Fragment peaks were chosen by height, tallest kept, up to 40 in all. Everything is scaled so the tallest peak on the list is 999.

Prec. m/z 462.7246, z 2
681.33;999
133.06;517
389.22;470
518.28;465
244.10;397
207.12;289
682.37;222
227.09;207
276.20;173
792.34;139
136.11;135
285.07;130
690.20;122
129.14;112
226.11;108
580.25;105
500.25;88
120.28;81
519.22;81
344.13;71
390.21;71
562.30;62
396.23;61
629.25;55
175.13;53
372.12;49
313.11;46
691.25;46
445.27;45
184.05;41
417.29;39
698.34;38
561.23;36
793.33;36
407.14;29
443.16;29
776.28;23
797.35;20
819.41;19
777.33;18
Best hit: DQYEIRT, near certain
Modified residues: none; Matched intensity: 64%; Termini: one end was not made by the enzyme
Peak identities:
* 136.11 = Imm-Y
* 226.11 = b2-H2O
* 227.09 = b2-NH3
* 244.10 = b2
* 276.20 = y2
* 372.12 = y3-NH3
* 389.22 = y3
* 396.23 = y6-H2O++
* 407.14 = b3
* 500.25 = y4-H2O
* 518.28 = y4
* 519.22 = y4 isotope
* 681.33 = y5
* 682.37 = y5 isotope
* 792.34 = y6-NH3
* 793.33 = y6-NH3 isotope

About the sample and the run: Enzyme used for proteolysis: trypsin. The measurements used Orbitrap Fusion as the mass spectrometer and HCD for fragmentation. Fragments were measured at unit resolution, so match them within 0.5 m/z.